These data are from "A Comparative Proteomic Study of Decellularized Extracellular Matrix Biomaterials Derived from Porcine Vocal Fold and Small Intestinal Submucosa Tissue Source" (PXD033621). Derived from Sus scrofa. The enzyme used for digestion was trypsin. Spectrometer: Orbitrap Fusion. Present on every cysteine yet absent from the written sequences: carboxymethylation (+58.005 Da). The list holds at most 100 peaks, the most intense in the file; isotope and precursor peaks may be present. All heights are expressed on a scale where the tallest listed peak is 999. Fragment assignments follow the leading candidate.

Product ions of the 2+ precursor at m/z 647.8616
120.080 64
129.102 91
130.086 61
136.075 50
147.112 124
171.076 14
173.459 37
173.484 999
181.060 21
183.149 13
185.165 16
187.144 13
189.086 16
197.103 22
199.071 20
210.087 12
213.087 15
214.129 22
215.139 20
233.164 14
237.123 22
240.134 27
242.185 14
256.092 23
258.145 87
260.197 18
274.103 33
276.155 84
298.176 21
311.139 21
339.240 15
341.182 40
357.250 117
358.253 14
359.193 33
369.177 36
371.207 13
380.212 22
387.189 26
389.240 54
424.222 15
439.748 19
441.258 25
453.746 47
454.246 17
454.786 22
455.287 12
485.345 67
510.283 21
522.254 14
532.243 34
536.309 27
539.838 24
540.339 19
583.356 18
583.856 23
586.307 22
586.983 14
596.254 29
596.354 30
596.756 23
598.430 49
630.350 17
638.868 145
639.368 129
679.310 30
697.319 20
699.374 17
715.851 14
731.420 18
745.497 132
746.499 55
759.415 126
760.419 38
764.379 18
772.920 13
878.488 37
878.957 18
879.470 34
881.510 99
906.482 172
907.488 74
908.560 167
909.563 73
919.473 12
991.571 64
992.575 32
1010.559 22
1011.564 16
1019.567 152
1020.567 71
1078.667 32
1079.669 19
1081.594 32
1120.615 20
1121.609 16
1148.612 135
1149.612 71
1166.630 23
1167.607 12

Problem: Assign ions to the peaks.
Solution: 147.11: y1 +K, 276.16: y2 +E, 389.24: y3 +L, 536.31: y4 +F, 699.37: y5 +Y, 1010.56: y8 +PLT, 1081.59: y9 +A, 214.13: b2 +GR, 596.35: b6, 759.42: b7 +Y, 380.21: b7++, 906.48: b8 +F, 453.75: b8++, 1019.57: b9 +L, 510.28: b9++, 1148.61: b10 +E, 129.10: y1-H2O, 130.09: y1-NH3, 258.15: y2-H2O, 341.18: y5-H2O++, 197.10: b2-NH3, 371.21: b7-H2O++, 731.42: a7, 878.49: a8, 991.57: a9, 1120.62: a10, 424.22: int(YFL), 120.08: imm F, 136.08: imm Y, 454.25: b8++ isotope, 760.42: b7 isotope, 907.49: b8 isotope, 992.58: a9 isotope, 1011.56: y8 isotope, 1020.57: b9 isotope, 1121.61: a10 isotope, 1149.61: b10 isotope

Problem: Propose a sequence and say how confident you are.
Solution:
  GRAPLTYFLEK	99%
Probably mixed in: ESGLYFIKPLK (2+, m/z 647.87): 260.20: y2, 274.10: b3, 357.25: y3, 387.19: b4, 485.35: y4, 598.43: y5, 697.32: b6, 745.50: y6, 908.56: y7, 1078.67: y9